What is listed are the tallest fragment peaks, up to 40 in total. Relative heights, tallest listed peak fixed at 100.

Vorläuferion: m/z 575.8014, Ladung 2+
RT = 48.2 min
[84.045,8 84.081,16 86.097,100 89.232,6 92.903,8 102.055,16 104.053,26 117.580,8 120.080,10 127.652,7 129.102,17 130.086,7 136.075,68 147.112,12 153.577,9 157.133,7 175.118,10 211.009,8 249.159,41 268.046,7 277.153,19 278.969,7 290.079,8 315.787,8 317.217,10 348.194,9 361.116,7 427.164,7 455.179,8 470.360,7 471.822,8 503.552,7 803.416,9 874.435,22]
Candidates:
  IYALEEDVAK - 90%
Precursor error: -3.0 ppm | Backbone bonds with an ion: 4 of 9 | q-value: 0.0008 | Protein match: Plastocyanin-like domain-containing protein (NITMOv2_3660, A0A0K2GHG0) | Position in protein: 1267-1276 | Species: Nitrospira moscoviensis | Neutral mass: 1149.588 Da
Ions assigned: [(84.045, "imm(E-H2O)"), (84.081, "imm(K-NH3)"), (86.097, "imm(L/I)"), (102.055, "imm(E)"), (129.102, "y1-H2O"), (130.086, "y1-NH3"), (136.075, "imm(Y)"), (147.112, "y1"), (249.159, "a2"), (277.153, "b2"), (317.217, "y3"), (348.194, "b3"), (803.416, "y7"), (874.435, "y8")]

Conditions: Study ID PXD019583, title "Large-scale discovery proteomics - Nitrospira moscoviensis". Sampled organism(s): Nitrospira moscoviensis. Sample details: run type: fraction series; strain: M-1; genome: NZ_CP011801.1; material: cells; medium: NOB mineral salts medium with nitrite; setting: membrane bioreactor, steady state; extract: soluble protein fraction, high pH reversed-phase fractionated; fraction: high pH fraction 2. The protease here was trypsin. Run on Q Exactive.